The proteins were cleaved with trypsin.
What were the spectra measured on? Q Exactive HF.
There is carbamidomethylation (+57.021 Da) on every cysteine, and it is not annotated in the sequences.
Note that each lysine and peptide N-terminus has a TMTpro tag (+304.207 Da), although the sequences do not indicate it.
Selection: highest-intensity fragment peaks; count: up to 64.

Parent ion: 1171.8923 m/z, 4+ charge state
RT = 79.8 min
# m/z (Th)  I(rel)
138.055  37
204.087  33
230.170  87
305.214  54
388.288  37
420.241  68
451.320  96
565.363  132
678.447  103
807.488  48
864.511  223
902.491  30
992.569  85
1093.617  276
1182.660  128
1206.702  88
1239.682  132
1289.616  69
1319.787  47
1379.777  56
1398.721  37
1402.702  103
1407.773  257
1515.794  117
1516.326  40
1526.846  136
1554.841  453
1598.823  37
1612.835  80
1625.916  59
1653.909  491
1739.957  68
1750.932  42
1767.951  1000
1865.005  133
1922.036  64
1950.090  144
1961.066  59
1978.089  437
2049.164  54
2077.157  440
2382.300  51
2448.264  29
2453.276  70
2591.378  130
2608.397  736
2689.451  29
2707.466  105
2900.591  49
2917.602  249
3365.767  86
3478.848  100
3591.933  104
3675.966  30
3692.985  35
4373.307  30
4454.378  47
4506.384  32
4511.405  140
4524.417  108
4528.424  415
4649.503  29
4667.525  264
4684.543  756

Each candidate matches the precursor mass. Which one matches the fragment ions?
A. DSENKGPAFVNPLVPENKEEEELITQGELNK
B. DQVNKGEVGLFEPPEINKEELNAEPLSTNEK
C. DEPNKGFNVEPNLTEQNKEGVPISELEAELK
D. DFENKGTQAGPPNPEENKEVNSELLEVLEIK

A - DSENKGPAFVNPLVPENKEEEELITQGELNK. b and y ions matched: 28 for A, 4 for B, 3 for C and 2 for D.

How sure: 0.99
Fragment assignments: 451.320 y1; 565.363 y2; 678.447 y3; 807.488 y4; 864.511 y5; 992.569 y6; 1093.617 y7; 1206.702 y8; 1319.787 y9; 2382.300 y15; 2608.397 y17; 2707.466 y18; 2917.602 y20; 1516.326 y21^2; 420.241 b1; 1182.660 b5; 1239.682 b6; 1407.773 b8; 1554.841 b9; 1653.909 b10; 1767.951 b11; 1865.005 b12; 1978.089 b13; 2077.157 b14; 3365.767 b22; 3478.848 b23; 3591.933 b24; 3692.985 b25; 2591.378 y17-NH3; 2689.451 y18-H2O; 2900.591 y20-NH3; 1750.932 b11-NH3; 1961.066 b13-NH3; 3675.966 b25-NH3; 1379.777 a8; 1526.846 a9; 1625.916 a10; 1739.957 a11; 1950.090 a13; 2049.164 a14; 4684.543 precursor; 902.491 internal PENKE; 305.214 cleaved tag